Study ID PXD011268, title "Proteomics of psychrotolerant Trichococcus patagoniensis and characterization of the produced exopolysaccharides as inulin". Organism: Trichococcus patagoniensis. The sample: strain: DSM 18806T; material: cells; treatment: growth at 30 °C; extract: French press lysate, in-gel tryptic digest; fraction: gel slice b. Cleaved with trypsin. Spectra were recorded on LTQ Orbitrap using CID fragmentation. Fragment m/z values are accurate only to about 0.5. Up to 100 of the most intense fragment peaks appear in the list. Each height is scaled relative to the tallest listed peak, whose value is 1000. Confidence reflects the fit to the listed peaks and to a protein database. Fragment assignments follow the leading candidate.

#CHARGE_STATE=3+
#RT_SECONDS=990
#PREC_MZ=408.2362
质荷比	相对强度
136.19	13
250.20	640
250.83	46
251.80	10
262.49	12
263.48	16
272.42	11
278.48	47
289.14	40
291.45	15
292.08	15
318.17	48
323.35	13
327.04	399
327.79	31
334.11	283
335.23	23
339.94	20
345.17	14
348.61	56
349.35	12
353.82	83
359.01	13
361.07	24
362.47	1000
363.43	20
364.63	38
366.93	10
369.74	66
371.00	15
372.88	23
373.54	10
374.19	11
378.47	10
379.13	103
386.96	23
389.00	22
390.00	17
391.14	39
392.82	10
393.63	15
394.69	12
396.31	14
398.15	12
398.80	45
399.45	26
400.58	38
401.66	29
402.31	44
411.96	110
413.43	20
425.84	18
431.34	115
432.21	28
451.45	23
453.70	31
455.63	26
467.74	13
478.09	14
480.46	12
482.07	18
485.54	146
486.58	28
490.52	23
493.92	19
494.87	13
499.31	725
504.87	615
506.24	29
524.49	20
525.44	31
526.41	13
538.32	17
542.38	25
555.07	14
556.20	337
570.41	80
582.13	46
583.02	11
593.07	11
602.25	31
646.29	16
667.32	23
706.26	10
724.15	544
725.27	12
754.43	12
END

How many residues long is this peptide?
Residues: 11.

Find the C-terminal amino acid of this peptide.
Arginine, i.e. R.

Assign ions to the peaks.
  250.20 y4²⁺
  289.14 y2
  327.04 b6²⁺
  334.11 y6²⁺
  353.82 b7-H2O²⁺
  362.47 b7²⁺
  369.74 y7²⁺
  485.54 b4
  486.58 b4 isotope
  499.31 y4
  556.20 b5
  570.41 y5
  667.32 y6

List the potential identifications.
{"NKLEAPAPINR": "almost certain"}

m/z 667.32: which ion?
At m/z 667.32: y6, corresponding to the last 6 residues (PAPINR), charge 1+.